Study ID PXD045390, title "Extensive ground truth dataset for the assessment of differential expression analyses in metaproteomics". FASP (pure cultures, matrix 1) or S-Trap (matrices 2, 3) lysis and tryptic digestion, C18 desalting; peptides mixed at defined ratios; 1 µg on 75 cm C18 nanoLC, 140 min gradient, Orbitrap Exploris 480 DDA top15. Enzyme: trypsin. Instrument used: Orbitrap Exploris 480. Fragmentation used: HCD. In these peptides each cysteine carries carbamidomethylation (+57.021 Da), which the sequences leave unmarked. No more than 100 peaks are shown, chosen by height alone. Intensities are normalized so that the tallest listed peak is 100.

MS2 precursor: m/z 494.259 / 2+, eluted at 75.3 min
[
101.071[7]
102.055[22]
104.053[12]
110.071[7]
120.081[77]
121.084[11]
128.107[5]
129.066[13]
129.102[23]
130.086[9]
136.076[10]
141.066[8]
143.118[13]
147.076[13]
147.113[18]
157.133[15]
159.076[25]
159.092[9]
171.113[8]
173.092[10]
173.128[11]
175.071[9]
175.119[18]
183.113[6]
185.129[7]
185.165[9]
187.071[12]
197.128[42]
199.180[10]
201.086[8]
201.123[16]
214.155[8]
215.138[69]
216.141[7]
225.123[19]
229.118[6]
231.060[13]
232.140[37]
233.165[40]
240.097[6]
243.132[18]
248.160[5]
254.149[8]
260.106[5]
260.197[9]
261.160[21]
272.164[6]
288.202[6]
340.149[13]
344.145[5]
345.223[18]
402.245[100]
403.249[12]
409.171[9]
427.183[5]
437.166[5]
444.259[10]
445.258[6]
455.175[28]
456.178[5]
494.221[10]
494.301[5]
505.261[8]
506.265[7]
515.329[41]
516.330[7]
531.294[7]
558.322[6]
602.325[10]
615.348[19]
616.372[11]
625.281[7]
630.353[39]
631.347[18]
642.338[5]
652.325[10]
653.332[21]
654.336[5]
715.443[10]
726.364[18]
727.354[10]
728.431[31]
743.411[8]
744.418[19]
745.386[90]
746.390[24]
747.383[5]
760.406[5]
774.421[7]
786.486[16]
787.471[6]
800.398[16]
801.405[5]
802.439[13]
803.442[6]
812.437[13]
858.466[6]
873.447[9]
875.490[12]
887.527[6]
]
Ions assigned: 175.119 = y1; 232.140 = y2; 345.223 = y3; 402.245 = y4; 515.329 = y5; 630.353 = y6; 745.386 = y7; 858.466 = y8; 243.132 = b2; 225.123 = b2-H2O; 340.149 = b3-H2O; 455.175 = b4-H2O; 625.281 = b6-H2O; 102.055 = a1; 215.138 = a2; 344.145 = int. LDD; 216.141 = a2 iso1; 403.249 = y4 iso1; 456.178 = b4-H2O iso1; 516.330 = y5 iso1; 746.390 = y7 iso1
Proposed peptides:
  ELDDLGIGR - confident
Elemental formula: C41H70N12O16; Calculated mass: 986.5033 Da; Share of listed intensity explained: 38%